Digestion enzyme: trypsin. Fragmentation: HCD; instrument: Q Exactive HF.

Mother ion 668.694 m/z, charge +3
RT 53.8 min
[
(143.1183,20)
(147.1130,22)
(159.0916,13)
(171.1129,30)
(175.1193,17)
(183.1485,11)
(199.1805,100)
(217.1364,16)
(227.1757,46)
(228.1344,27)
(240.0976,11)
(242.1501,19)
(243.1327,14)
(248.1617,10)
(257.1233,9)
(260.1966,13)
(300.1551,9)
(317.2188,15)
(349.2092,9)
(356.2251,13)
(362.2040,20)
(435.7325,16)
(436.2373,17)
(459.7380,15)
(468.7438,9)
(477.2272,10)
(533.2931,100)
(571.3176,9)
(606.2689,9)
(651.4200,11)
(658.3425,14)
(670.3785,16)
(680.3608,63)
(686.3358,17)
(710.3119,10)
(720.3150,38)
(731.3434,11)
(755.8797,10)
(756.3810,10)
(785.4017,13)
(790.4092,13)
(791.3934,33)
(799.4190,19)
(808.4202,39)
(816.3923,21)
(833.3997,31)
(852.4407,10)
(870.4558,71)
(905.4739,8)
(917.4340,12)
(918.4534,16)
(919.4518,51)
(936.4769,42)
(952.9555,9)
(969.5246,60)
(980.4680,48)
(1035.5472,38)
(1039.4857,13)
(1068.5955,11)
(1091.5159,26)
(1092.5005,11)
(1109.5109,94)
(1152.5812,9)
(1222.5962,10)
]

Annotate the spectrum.
y1 147.1130
y2 248.1617
y3 349.2092
y4 436.2373
y5 533.2931
y6 680.3608
y7 808.4202
y8 936.4769
y8 2+ 468.7438
y9 1035.5472
b6 670.3785
b7 799.4190
b8 870.4558
b8 2+ 435.7325
b9 969.5246
b10 1068.5955
y7-H2O 790.4092
y7-NH3 791.3934
y8-NH3 919.4518
y8-H2O 2+ 459.7380
b8-H2O 852.4407
AV-CO internal 143.1183
AV internal 171.1129
VQ internal 228.1344
QQ internal 257.1233
VEA internal 300.1551

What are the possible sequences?
LAKEEVEAVVQQFPSTTK
Match confidence: 99%

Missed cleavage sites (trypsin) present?
1; cleavage was missed after K3.

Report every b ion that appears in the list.
b6, b7, b8, b9 and b10.